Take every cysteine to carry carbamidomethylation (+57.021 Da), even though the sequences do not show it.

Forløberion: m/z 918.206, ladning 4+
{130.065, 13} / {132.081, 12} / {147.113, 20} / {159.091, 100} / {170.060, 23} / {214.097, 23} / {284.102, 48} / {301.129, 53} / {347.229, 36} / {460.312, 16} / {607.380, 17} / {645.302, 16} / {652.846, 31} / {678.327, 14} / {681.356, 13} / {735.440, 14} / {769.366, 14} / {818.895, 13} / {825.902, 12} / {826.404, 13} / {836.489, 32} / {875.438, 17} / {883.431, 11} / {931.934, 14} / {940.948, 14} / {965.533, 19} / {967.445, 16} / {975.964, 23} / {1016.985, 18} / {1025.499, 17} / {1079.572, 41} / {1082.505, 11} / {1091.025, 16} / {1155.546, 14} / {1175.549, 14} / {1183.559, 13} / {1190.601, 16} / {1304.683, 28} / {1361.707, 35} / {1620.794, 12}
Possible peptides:
1. WNLNNGVTLVARCEHDAVMQGPQNETQFLSIK, 90%
Calculated monoisotopic mass: 3668.7828 Da
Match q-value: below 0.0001
Organism: Trichoplusia ni
Order not fixed by the main ion series: W1-N2, L3-A17, P22-Q23, S30-I31
Peak identities: 147.11 is y1 +K, 347.23 is y3 +SI, 460.31 is y4 +L, 607.38 is y5 +F, 735.44 is y6 +Q, 836.49 is y7 +T, 965.53 is y8 +E, 1079.57 is y9 +N, 1304.68 is y11 +PQ, 652.85 is y11++, 1361.71 is y12 +G, 681.36 is y12++, 1620.79 is y14 +MQ, 301.13 is b2 +WN, 975.96 is b17++, 1025.50 is b18++ +V, 1091.03 is b19++ +M, 1183.56 is b21++ +QG, 1190.60 is y10-NH3, 284.10 is b2-NH3, 931.93 is b16-NH3++, 967.45 is b17-NH3++, 1016.99 is b18-NH3++, 1082.51 is b19-NH3++, 159.09 is immonium W

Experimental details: The sample under study is from Trichoplusia ni. Recorded for this sample: strain: High Five cells; material: purified recombinant human UBR4/KCMF1/CALM1 complex with copurified insect proteins; extract: HisTrap affinity and size-exclusion purification. Cleavage enzyme: trypsin. Data were collected with HCD fragmentation on Orbitrap Exploris 480.